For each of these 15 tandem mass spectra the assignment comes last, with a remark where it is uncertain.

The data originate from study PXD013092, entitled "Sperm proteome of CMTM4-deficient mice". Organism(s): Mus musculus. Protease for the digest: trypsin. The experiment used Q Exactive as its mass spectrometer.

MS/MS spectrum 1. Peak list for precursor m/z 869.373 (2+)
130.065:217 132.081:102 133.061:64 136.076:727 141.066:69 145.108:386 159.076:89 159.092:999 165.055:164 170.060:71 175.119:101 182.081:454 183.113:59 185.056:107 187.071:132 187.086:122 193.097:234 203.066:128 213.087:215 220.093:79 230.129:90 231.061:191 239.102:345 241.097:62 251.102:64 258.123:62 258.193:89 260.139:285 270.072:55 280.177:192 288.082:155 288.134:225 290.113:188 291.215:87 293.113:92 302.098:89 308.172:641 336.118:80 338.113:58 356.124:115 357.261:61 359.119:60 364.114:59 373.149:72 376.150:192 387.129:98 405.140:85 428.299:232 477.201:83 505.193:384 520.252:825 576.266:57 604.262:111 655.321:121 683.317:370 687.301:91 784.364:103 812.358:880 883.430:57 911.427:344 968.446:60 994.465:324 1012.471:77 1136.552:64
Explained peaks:
mz,ion
182.081,y1 +Y
239.102,y2 +G
308.172,b1 +(itraq4)-Y
520.252,b3 +PD
683.317,b4 +Y
812.358,b5 +E
911.427,b6 +V
1012.471,b7 +T
336.118,y3-H2O
994.465,b7-H2O
280.177,a1
655.321,a4
784.364,a5
883.430,a6
159.076,internal AD-CO
187.071,internal AD
203.066,internal DD-CO
213.087,internal PD
230.129,internal WA-CO
231.061,internal DD
258.123,internal WA
260.139,internal TW-CO
288.082,internal DDG
288.134,internal TW
293.113,internal YE
302.098,internal ADD
359.119,internal ADDG
373.149,internal WAD
376.150,internal PDY
505.193,internal PDYE
604.262,internal PDYEV
136.076,immonium Y
159.092,immonium W
145.108,intact tag
Putative peptide: (itraq4)-YPDYEVTWADDGY, 99%

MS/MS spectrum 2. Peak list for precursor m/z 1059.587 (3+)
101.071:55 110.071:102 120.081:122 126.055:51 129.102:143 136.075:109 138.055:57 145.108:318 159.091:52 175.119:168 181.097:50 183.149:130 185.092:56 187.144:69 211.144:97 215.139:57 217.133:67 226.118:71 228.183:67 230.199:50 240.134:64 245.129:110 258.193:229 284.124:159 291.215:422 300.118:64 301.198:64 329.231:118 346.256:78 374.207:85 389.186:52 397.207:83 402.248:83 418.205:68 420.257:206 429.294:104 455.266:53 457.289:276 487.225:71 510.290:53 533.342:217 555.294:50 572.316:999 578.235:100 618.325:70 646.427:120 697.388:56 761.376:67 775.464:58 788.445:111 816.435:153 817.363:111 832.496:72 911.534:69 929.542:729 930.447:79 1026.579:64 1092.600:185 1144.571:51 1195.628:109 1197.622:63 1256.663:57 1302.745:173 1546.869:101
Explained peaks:
mz,ion
291.215,y1 +K(itraq4)
697.388,y4 +QFM
1195.628,y9
418.205,b3 +(itraq4)-SGE
578.235,b4 +C(cam)
817.363,b7 +PAA
930.447,b8 +L
101.071,immonium Q
120.081,immonium F
145.108,intact tag
Putative peptide: (itraq4)-SGEC(cam)PAALVGGINLLLK(itraq4)PNTSVQFMK(itraq4), 90%

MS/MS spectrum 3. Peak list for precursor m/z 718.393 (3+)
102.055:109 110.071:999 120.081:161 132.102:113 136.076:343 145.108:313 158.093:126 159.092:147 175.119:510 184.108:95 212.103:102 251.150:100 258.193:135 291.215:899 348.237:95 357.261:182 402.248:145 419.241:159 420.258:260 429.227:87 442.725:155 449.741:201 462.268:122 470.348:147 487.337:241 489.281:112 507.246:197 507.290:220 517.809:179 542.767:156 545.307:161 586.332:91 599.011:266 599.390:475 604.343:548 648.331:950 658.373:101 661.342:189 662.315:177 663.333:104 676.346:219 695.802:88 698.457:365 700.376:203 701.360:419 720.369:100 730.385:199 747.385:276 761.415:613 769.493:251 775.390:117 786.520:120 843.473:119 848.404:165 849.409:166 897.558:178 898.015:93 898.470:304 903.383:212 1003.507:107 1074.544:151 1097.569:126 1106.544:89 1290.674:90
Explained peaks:
mz,ion
175.119,y1 +R
462.268,y4 +STV
648.331,y6 +GE
761.415,y7 +L
898.470,y8 +H
449.741,y8++
1097.569,y10 +AQ
158.093,y1-NH3
102.055,immonium E
110.071,immonium H
145.108,intact tag
Putative peptide: (itraq4)-DSRLVLEVAQHLGESTVR, 90%

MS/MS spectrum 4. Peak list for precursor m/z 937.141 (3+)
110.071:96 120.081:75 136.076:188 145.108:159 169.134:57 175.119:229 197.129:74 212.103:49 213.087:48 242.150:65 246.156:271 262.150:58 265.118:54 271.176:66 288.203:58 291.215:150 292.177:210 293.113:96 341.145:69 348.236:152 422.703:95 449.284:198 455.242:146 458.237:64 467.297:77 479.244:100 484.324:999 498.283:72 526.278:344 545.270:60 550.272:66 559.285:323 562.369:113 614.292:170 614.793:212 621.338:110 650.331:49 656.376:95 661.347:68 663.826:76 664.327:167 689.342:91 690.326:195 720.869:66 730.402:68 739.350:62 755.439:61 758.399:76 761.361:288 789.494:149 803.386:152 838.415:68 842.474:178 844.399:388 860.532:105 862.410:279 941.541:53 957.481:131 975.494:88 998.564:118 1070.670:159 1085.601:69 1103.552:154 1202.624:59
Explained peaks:
mz,ion
175.119,y1 +R
288.203,y2 +L
484.324,y4 +PV
656.376,y6 +GD
755.439,y7 +V
842.474,y8 +S
941.541,y9 +V
998.564,y10 +G
1085.601,y11 +S
559.285,b4
690.326,b5 +M
761.361,b6 +A
862.410,b7 +T
975.494,b8 +I
1103.552,b9 +Q
1202.624,b10 +V
271.176,y2-NH3
467.297,y4-NH3
844.399,b7-H2O
957.481,b8-H2O
169.134,internal PV-CO
197.129,internal PV
213.087,internal DP
242.150,internal IQ
265.118,internal YE-CO
293.113,internal YE
136.076,immonium Y
145.108,intact tag
Putative peptide: (itraq4)-LEGDMATIQVYEETSGVSVGDPVLR, 99%

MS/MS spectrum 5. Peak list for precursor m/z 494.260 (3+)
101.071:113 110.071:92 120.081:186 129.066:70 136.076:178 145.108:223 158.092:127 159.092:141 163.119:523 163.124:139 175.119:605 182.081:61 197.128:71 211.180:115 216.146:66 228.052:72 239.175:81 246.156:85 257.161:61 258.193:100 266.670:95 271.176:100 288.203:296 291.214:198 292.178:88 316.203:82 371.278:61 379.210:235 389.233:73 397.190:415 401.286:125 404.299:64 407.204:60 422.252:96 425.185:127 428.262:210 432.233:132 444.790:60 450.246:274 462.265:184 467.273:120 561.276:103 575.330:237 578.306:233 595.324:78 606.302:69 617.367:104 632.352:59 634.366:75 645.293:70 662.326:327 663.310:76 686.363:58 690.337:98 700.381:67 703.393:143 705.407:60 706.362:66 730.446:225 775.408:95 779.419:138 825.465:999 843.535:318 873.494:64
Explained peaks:
mz,ion
175.119,y1 +R
246.156,y2 +A
432.233,y3 +W
561.276,y4 +E
662.326,y5 +T
775.408,y6 +L
216.146,b1 +(itraq4)-A
379.210,b2 +Y
450.246,b3 +A
578.306,b4 +Q
706.362,b5 +Q
158.092,y1-NH3
645.293,y5-NH3
422.252,a3
101.071,immonium Q
136.076,immonium Y
159.092,immonium W
145.108,intact tag
Putative peptide: (itraq4)-AYAQQLTEWAR, 99%

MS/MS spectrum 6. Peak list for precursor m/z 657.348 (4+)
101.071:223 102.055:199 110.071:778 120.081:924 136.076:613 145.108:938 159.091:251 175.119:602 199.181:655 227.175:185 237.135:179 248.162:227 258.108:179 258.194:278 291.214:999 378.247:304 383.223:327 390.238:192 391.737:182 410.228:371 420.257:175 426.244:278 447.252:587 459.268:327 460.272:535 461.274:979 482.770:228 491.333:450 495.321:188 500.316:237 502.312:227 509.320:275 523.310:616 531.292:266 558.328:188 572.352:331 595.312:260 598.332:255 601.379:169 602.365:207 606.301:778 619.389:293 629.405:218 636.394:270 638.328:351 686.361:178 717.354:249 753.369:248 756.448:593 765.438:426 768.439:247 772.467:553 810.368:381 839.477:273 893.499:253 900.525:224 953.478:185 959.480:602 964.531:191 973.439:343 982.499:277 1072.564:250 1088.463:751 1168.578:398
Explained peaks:
mz,ion
291.214,y1 +K(itraq4)
378.247,y2 +S
491.333,y3 +L
619.389,y4 +Q
756.448,y5 +H
410.228,b2 +(itraq4)-HQ
523.310,b3 +I
636.394,b4 +L
765.438,b5 +E
383.223,b5++
893.499,b6 +Q
447.252,b6++
964.531,b7 +A
482.770,b7++
1168.578,b19++
601.379,y4-H2O
602.365,y4-NH3
495.321,a3
101.071,immonium Q
102.055,immonium E
110.071,immonium H
136.076,immonium Y
145.108,intact tag
Putative peptide: (itraq4)-HQILEQAVEDYAETVHQLSK(itraq4), 99%

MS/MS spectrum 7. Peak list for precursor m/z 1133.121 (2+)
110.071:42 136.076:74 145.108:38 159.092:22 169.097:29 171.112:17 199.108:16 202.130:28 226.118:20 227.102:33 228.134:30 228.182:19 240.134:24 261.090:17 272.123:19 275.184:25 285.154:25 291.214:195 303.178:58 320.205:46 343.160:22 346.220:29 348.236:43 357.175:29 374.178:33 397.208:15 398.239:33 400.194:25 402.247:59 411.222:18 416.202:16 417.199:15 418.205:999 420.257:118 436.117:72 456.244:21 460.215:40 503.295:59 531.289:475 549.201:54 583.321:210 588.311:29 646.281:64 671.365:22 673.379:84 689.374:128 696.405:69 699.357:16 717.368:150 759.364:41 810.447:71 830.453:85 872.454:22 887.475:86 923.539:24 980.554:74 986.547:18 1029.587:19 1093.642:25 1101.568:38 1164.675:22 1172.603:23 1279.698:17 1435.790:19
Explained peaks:
mz,ion
291.214,y1 +K(itraq4)
420.257,y2 +E
583.321,y3 +Y
696.405,y4 +I
810.447,y5 +N
923.539,y6 +L
980.554,y7 +G
1093.642,y8 +L
1164.675,y9 +A
1279.698,y10 +D
1435.790,y12 +GV
202.130,b1 +(itraq4)-G
303.178,b2 +T
418.205,b3 +D
531.289,b4 +L
717.368,b5 +W
830.453,b6 +L
887.475,b7 +G
986.547,b8 +V
1101.568,b9 +D
1172.603,b10 +A
402.247,y2-H2O
400.194,b3-H2O
699.357,b5-H2O
275.184,a2
503.295,a4
689.374,a5
171.112,internal LG
228.134,internal LN
272.123,internal GVD
285.154,internal GLN
343.160,internal GVDA
357.175,internal DALG
398.239,internal LGLN
136.076,immonium Y
159.092,immonium W
145.108,intact tag
Putative peptide: (itraq4)-GTDLWLGVDALGLNIYEK(itraq4), 99%

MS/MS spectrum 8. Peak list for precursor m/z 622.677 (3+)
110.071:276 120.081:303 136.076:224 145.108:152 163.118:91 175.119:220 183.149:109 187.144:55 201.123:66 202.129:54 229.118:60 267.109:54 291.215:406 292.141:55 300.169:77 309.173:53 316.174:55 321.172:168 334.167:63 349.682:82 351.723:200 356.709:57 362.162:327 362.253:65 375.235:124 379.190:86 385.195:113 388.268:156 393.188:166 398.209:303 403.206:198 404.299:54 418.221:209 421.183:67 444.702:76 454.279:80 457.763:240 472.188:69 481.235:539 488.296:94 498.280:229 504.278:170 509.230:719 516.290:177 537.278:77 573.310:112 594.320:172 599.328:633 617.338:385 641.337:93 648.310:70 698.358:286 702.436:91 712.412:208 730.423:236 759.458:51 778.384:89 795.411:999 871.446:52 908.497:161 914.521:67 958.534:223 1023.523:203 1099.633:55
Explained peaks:
mz,ion
175.119,y1 +R
375.235,y3 +SL
504.278,y4 +E
641.337,y5 +H
321.172,y5++
698.358,y6 +G
349.682,y6++
795.411,y7 +P
398.209,y7++
908.497,y8 +L
1023.523,y9 +D
202.129,b1 +(itraq4)-G
316.174,b2 +N
403.206,b3 +S
516.290,b4 +L
617.338,b5 +T
730.423,b6 +L
958.534,b8 +ID
778.384,y7-NH3
385.195,b3-H2O
498.280,b4-H2O
599.328,b5-H2O
712.412,b6-H2O
488.296,a4
201.123,internal SL
229.118,internal ID
267.109,internal HE
292.141,internal PGH
421.183,internal PGHE
110.071,immonium H
145.108,intact tag
Putative peptide: (itraq4)-GNSLTLIDLPGHESLR, 99%

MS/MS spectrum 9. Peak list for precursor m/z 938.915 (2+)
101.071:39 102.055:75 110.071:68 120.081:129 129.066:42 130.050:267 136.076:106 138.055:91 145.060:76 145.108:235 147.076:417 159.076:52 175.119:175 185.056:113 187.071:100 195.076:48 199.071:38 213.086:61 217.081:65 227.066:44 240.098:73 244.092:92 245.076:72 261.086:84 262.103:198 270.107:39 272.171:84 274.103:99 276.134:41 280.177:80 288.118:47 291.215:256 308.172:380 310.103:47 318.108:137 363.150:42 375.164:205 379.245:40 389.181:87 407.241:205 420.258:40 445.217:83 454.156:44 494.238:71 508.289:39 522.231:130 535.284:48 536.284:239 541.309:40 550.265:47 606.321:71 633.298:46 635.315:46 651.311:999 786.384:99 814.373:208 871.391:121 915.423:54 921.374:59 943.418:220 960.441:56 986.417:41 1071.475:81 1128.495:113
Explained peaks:
mz,ion
147.076,y1 +Q
262.103,y2 +D
363.150,y3 +T
308.172,b1 +(itraq4)-Y
407.241,b2 +V
536.284,b3 +E
651.311,b4 +D
814.373,b5 +Y
943.418,b6 +E
1071.475,b7 +Q
1128.495,b8 +G
129.066,y1-H2O
130.050,y1-NH3
244.092,y2-H2O
245.076,y2-NH3
633.298,b4-H2O
280.177,a1
379.245,a2
508.289,a3
915.423,a6
145.060,internal SG
159.076,internal GE-CO
187.071,internal GE
199.071,internal TD-H2O
217.081,internal TD
270.107,internal GET-H2O
274.103,internal SGE
288.118,internal GET
101.071,immonium Q
102.055,immonium E
136.076,immonium Y
145.108,intact tag
Putative peptide: (itraq4)-YVEDYEQGLSGETDQ, 99%

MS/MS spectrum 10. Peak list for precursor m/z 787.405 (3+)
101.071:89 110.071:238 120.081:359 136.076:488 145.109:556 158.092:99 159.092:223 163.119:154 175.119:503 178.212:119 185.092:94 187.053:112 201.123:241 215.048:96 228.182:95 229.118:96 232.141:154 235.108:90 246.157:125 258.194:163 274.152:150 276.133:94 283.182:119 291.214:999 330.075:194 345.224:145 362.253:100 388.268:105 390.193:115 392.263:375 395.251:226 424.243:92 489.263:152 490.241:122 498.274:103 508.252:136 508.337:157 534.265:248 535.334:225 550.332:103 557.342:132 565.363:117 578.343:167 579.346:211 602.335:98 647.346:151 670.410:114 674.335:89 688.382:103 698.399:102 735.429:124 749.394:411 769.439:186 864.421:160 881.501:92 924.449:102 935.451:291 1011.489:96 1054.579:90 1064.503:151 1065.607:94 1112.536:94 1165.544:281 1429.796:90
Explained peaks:
mz,ion
175.119,y1 +R
232.141,y2 +G
345.224,y3 +L
749.394,y6 +FQE
864.421,y7 +D
935.451,y8 +A
1064.503,y9 +E
1165.544,y10 +T
258.194,b1 +(itraq4)-L
395.251,b2 +H
508.337,b3 +L
565.363,b4 +G
283.182,b4++
881.501,b7 +STQ
498.274,b8++ +N
158.092,y1-NH3
674.335,y12-H2O++
735.429,b6-H2O
489.263,b8-H2O++
101.071,immonium Q
110.071,immonium H
120.081,immonium F
145.109,intact tag
Putative peptide: (itraq4)-LHLGSTQNSLTEADFQELGR, 99%

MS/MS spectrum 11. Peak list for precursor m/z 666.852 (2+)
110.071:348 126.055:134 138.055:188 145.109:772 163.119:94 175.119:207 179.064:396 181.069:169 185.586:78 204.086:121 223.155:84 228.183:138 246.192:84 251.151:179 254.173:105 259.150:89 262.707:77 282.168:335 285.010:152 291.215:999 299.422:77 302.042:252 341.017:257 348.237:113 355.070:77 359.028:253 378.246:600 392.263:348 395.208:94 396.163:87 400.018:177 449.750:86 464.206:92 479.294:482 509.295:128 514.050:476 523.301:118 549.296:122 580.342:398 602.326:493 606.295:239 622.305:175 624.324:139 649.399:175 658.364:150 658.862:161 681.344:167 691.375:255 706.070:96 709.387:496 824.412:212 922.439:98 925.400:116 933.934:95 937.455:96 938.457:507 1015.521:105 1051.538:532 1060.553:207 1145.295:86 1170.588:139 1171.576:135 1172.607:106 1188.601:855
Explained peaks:
mz,ion
291.215,y1 +K(itraq4)
378.246,y2 +S
479.294,y3 +T
580.342,y4 +T
709.387,y5 +E
824.412,y6 +D
938.457,y7 +N
1051.538,y8 +L
282.168,b1 +(itraq4)-H
509.295,b3 +LN
624.324,b4 +D
691.375,y5-H2O
937.455,b7-H2O
254.173,a1
110.071,immonium H
145.109,intact tag
Putative peptide: (itraq4)-HLNDETTSK(itraq4), 99%

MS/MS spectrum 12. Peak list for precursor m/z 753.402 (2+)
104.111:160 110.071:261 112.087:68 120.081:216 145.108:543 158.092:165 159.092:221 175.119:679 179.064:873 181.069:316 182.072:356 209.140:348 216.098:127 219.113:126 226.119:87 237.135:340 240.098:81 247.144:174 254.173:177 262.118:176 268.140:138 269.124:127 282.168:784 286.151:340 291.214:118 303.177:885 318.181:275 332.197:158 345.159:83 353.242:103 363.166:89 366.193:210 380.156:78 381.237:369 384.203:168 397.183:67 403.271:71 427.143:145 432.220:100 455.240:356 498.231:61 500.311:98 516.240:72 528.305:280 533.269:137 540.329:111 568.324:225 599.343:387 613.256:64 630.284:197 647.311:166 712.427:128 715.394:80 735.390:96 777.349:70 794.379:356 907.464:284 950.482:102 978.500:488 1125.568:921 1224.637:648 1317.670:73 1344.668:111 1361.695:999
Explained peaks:
mz,ion
175.119,y1 +R
303.177,y2 +Q
432.220,y3 +E
533.269,y4 +T
647.311,y5 +N
794.379,y6 +F
907.464,y7 +I
978.500,y8 +A
1125.568,y9 +F
1224.637,y10 +V
282.168,b1 +(itraq4)-H
381.237,b2 +V
528.305,b3 +F
599.343,b4 +A
712.427,b5 +I
158.092,y1-NH3
286.151,y2-NH3
516.240,y4-NH3
630.284,y5-NH3
777.349,y6-NH3
254.173,a1
353.242,a2
500.311,a3
216.098,internal NT
219.113,internal FA
247.144,internal VF
262.118,internal FN
318.181,internal VFA
332.197,internal FAI
363.166,internal FNT
110.071,immonium H
112.087,immonium R-NH3
120.081,immonium F
145.108,intact tag
Putative peptide: (itraq4)-HVFAIFNTEQR, 70%; alternatively (itraq4)-HVFALFNTEQR, 30%
Leucine and isoleucine cannot be told apart here.

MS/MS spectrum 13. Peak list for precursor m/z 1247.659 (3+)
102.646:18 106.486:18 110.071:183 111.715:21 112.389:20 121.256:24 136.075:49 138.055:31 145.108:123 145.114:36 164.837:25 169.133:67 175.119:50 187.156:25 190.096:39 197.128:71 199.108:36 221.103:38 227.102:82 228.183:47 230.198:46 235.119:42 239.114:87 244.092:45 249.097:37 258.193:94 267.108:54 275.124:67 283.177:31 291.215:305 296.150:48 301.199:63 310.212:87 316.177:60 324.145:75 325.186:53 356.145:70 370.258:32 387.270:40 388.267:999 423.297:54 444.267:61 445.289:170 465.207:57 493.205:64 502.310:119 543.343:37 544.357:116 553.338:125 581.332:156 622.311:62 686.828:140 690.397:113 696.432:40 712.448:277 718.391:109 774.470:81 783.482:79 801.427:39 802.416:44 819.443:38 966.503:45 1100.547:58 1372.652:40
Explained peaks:
mz,ion
291.215,y1 +K(itraq4)
388.267,y2 +P
502.310,y3 +N
712.448,y5 +PL
783.482,y6 +A
258.193,b1 +(itraq4)-I
444.267,b2 +W
581.332,b3 +H
718.391,b4 +H
819.443,b5 +T
966.503,b6 +F
622.311,b8++ +YN
1372.652,b9 +E
686.828,b9++
370.258,y2-H2O
801.427,b5-H2O
230.198,a1
553.338,a3
690.397,a4
199.108,internal PT
221.103,internal HT-H2O
227.102,internal PE
235.119,internal HP
239.114,internal HT
244.092,internal NE
249.097,internal EH-H2O
267.108,internal EH
275.124,internal HH
296.150,internal WH-CO
324.145,internal WH
325.186,internal PLN
356.145,internal PEE
465.207,internal EHPT
493.205,internal PEEH
110.071,immonium H
136.075,immonium Y
145.108,intact tag
Putative peptide: (itraq4)-IWHHTFYNELRVAPEEHPTLLTEAPLNPK(itraq4), 90%

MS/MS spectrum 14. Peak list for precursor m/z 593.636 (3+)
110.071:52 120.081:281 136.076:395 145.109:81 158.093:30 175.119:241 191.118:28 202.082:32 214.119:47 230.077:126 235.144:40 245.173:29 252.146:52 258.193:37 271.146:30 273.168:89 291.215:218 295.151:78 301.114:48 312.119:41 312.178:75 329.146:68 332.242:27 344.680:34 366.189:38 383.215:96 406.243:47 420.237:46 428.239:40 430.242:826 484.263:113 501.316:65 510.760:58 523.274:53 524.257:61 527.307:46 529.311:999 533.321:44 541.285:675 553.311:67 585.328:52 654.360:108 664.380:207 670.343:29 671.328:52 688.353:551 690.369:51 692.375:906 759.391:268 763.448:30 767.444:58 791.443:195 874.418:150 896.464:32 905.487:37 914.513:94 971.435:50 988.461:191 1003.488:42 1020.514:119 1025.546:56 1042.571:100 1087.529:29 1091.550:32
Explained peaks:
mz,ion
175.119,y1 +R
312.178,y2 +H
383.215,y3 +A
484.263,y4 +T
541.285,y5 +G
271.146,y5++
688.353,y6 +F
344.680,y6++
759.391,y7 +A
874.418,y8 +D
988.461,y9 +N
1087.529,y10 +V
258.193,b1 +(itraq4)-L
430.242,b3 +GD
529.311,b4 +V
692.375,b5 +Y
791.443,b6 +V
905.487,b7 +N
1020.514,b8 +D
1091.550,b9 +A
158.093,y1-NH3
295.151,y2-NH3
366.189,y3-NH3
523.274,y5-H2O
524.257,y5-NH3
670.343,y6-H2O
671.328,y6-NH3
971.435,y9-NH3
1003.488,b8-NH3
501.316,a4
664.380,a5
763.448,a6
202.082,internal ND-CO
214.119,internal VN
230.077,internal ND
301.114,internal NDA
329.146,internal VND
110.071,immonium H
120.081,immonium F
136.076,immonium Y
145.109,intact tag
Putative peptide: (itraq4)-LGDVYVNDAFGTAHR, 99%

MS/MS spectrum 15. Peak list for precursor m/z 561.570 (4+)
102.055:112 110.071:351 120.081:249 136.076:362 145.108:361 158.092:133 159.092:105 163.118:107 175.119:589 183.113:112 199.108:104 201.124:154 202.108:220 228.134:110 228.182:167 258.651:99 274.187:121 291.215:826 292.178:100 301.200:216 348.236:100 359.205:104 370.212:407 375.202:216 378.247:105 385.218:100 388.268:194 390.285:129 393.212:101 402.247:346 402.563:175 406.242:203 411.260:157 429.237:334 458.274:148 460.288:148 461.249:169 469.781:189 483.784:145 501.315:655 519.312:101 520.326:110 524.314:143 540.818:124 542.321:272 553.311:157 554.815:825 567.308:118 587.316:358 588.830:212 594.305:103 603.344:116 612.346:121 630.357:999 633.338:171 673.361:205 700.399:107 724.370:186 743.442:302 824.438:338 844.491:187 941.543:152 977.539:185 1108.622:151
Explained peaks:
mz,ion
175.119,y1 +R
274.187,y2 +V
402.247,y3 +Q
501.315,y4 +V
630.357,y5 +E
743.442,y6 +I
844.491,y7 +T
941.543,y8 +P
292.178,b1 +(itraq4)-F
429.237,b2 +H
542.321,b3 +L
673.361,b4 +M
1108.622,b6 +YK(itraq4)
554.815,b6++
370.212,b6+++
603.344,b7++ +P
402.563,b7+++
700.399,b9++ +PP
158.092,y1-NH3
385.218,y3-NH3
612.346,y5-H2O
199.108,internal PT
228.134,internal VQ
393.212,internal PPPT
567.308,internal MYK(itraq4)
102.055,immonium E
110.071,immonium H
120.081,immonium F
136.076,immonium Y
145.108,intact tag
Putative peptide: (itraq4)-FHLMYK(itraq4)PPPTIEVQVR, 99%